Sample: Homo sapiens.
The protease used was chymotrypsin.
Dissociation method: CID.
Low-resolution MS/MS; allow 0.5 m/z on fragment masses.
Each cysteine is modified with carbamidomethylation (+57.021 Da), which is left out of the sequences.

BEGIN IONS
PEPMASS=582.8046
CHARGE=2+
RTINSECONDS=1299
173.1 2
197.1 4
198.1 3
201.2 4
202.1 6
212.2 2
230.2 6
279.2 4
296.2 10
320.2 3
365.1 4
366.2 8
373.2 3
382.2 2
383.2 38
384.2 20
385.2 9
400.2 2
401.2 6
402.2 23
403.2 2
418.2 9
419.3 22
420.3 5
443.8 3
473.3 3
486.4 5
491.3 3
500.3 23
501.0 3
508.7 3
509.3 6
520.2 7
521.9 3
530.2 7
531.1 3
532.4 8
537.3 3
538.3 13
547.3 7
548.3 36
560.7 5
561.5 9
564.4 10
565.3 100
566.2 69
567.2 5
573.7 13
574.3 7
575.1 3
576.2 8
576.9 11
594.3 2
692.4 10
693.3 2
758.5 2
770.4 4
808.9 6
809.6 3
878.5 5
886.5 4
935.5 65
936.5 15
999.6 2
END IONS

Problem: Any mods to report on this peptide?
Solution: None to report.

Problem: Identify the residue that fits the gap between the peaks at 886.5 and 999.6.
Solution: The observed gap, 113.1, agrees with the residue mass of leucine or isoleucine (L/I), 113.1.

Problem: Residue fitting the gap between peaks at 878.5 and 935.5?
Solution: Difference 57.0, in line with glycine (G) (residue mass 57.0).

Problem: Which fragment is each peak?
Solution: 279.2 [y2 +LF], 692.4 [y6], 878.5 [y8 +GE], 935.5 [y9 +G], 230.2 [b2 +TK], 473.3 [b5 +GGE], 886.5 [b9], 999.6 [b10 +L], 500.3 [b10^2], 402.2 [y7-H2O^2], 212.2 [b2-H2O], 202.1 [a2], 573.7 [p-H2O^2], 693.3 [y6 M+1], 936.5 [y9 M+1]

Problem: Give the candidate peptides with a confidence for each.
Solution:
  TKGGEARGELF	0.99

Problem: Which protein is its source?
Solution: Lysosomal alpha-glucosidase (GAA, P10253), residues 848 to 858.